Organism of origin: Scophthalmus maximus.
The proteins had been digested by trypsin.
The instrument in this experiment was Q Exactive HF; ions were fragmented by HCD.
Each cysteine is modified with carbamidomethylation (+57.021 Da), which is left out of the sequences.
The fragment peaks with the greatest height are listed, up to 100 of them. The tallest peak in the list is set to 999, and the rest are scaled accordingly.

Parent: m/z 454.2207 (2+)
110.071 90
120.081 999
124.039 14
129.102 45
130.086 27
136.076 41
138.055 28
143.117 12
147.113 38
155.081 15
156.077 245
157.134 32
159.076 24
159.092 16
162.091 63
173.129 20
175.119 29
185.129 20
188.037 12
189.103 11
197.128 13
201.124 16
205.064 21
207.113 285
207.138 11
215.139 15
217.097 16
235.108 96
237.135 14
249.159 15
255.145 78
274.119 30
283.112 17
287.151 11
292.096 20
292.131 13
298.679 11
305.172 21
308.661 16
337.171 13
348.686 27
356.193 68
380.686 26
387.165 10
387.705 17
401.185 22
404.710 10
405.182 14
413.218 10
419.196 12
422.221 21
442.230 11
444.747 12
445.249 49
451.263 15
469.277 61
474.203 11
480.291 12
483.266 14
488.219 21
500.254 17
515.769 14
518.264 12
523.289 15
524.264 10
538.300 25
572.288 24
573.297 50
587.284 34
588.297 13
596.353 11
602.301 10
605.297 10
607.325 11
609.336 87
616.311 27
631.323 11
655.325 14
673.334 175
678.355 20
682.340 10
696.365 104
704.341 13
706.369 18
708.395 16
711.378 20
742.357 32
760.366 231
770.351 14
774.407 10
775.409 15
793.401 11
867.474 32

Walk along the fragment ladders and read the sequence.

The neutral mass is 906.427 Da for the 2+ precursor at m/z 454.2207.

The y-ion series, read from the C-terminus, with a start of 19.018 (water plus a proton):
y1 156.077: +137.059 = H
y2 255.145: +99.068 = V
y3 356.193: +101.048 = T
y4 469.277: +113.084 = L/I
y5 616.311: +147.034 = M(+15.99)
y6 673.334: +57.023 = G
y7 760.366: +87.032 = S
Last y ion to whole peptide (MH+): 147.07 = F

b-ion series, N-terminus onward, starting at 1.007 (a proton):
b2 235.108: +234.101 = a gap consistent with A + Y, or F + S, or H + P
b3 292.131: +57.023 = G

For the matched peptide, FSGM(ox)LTVH, the calculated mass is 906.427 Da. The masses do not tell L from I, so that choice is not read from the ladders.

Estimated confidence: 0.99
Matched peaks:
y1	156.077
y2	255.145
y3	356.193
y4	469.277
y5	616.311
y5^2	308.661
y6	673.334
y6^2	337.171
y7	760.366
y7^2	380.686
b2	235.108
b3	292.131
y2-18	237.135
y4-18	451.263
y6-64	609.336
y6-18	655.325
y6-64^2	305.172
y7-64	696.365
y7-18	742.357
y7-64^2	348.686
b2-18	217.097
b3-18	274.119
a2	207.113
precursor-64^2	422.221
internal TV-28	173.129
internal LT-18	197.128
internal TV	201.124
internal GM(ox)	205.064
internal LT	215.139
internal SGM(ox)	292.096
internal SGM(ox)L	405.182
internal GM(ox)LT	419.196
immonium H	110.071
immonium F	120.081